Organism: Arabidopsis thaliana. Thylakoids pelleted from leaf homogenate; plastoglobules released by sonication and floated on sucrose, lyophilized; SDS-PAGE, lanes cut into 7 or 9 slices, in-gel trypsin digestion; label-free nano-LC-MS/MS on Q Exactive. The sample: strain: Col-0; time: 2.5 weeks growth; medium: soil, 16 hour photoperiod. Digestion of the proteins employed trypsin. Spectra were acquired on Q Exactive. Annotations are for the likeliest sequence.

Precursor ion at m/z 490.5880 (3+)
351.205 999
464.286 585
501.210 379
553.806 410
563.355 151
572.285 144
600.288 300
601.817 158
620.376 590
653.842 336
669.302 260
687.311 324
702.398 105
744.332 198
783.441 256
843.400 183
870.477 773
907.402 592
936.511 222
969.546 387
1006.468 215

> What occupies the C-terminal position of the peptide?
Lysine, written K.

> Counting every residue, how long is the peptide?
13 amino acid residues.

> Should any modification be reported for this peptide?
None to report.

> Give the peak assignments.
m/z 351.205: y3
m/z 464.286: y4
m/z 501.210: b4
m/z 553.806: y10++
m/z 563.355: y5
m/z 572.285: a5
m/z 600.288: b5
m/z 620.376: y6
m/z 653.842: y12++
m/z 669.302: b6-H2O
m/z 687.311: b6
m/z 783.441: y7
m/z 870.477: y8
m/z 907.402: b8
m/z 969.546: y9
m/z 1006.468: b9

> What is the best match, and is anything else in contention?
YAEHVSYGVIFGK
Confidence in the match: 99%
Next best: none

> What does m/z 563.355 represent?
You are looking at y5 at m/z 563.355, which corresponds to the last 5 residues (VIFGK), charge 1+.

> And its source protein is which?
Leucine aminopeptidase 2, chloroplastic (LAP2, Q944P7), residues 257 to 269; it is shared, with other genes numbering 2.

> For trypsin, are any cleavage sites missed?
No missed cleavages.

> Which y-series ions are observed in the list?
y3, y4, y5, y6, y7, y8, y9, y10 and y12.